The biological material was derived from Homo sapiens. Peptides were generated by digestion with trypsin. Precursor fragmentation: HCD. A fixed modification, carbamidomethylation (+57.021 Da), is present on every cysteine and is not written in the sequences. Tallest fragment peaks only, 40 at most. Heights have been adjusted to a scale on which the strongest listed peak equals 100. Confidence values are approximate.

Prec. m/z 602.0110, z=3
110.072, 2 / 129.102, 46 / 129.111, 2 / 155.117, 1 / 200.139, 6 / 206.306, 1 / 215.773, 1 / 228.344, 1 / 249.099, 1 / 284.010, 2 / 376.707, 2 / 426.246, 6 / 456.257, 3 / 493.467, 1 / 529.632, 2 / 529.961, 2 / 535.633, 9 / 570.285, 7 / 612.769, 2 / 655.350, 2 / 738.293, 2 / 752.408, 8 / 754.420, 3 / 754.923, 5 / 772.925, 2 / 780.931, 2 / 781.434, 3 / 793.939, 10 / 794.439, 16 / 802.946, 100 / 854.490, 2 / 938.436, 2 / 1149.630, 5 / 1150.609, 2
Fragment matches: y4 at 426.246, y6 at 655.350, y7 at 752.408, y7++ at 376.707, y11 at 1149.630, y14++ at 754.420, y15++ at 802.946, y15+++ at 535.633, b2 at 200.139, y15-H2O++ at 793.939, y15-NH3++ at 794.439, int(PTTR) at 456.257, y14++ iso1 at 754.923
First choice: AKPTTRPTAKPTQPGPR (90%)
Mods: none; Chemical formula: C78H134N26O23; Precursor error: -0.2 ppm; Intensity explained: 67%; Protein: Fibroblast growth factor-binding protein 2 (FGFBP2, Q9BYJ0); Location: 175-191; Measured neutral mass: 1803.011 Da; Order not shown by the fragments: A1-K2, T4-R6, P7-K10, T12-Q13, P14-R17